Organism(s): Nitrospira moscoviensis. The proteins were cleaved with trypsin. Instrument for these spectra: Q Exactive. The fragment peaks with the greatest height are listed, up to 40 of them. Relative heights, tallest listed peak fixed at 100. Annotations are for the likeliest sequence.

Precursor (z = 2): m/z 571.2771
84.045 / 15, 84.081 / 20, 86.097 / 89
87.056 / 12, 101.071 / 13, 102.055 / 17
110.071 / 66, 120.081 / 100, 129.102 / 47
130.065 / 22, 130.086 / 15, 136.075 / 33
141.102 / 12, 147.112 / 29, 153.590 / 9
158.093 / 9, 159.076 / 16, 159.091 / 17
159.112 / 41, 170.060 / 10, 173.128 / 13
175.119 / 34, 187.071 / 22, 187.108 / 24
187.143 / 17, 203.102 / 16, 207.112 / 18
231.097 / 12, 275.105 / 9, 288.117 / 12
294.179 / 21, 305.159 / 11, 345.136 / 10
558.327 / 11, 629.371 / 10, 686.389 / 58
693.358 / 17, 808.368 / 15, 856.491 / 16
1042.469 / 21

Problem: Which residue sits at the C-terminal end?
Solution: K = lysine.

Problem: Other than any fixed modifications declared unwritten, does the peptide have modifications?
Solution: No reportable modification.

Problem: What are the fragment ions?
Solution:
m/z 147.112: y(1) +K
m/z 294.179: y(2) +F
m/z 693.358: y(6)
m/z 808.368: y(7) +D
m/z 1042.469: y(9) +SF
m/z 187.108: b(2) +VS
m/z 129.102: y(1)-H2O
m/z 130.086: y(1)-NH3
m/z 159.112: a(2)
m/z 84.081: Imm-K-NH3
m/z 86.097: Imm-L/I
m/z 87.056: Imm-N
m/z 120.081: Imm-F

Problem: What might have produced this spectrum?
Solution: VSFDDNGLFK - 99%

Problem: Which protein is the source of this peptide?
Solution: Succinate--CoA ligase [ADP-forming] subunit beta (sucC, A0A0K2G945), residues 219 to 228.